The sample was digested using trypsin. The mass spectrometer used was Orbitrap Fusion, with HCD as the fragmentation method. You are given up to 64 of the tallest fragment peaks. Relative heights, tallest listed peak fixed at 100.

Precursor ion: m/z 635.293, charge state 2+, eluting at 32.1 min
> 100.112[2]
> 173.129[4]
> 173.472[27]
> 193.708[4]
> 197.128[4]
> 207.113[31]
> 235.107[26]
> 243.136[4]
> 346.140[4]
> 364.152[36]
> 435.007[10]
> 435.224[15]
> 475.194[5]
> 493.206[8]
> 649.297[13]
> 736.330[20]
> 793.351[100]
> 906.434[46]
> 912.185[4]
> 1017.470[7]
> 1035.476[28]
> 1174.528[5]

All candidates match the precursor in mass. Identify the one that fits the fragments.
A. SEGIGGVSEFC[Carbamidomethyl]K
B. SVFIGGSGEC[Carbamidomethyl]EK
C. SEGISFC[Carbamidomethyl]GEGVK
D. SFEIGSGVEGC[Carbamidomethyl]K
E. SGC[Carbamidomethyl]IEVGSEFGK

Candidate D. Matched b and y ions: 0 for A, 0 for B, 1 for C, 7 for D and 0 for E.

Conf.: almost certain
Annotation: 207.113: a2 | 235.107: b2 | 346.140: b3-H2O | 364.152: b3 | 475.194: y4-H2O | 493.206: y4 | 649.297: y6 | 736.330: y7 | 793.351: y8 | 1017.470: y10-H2O | 1035.476: y10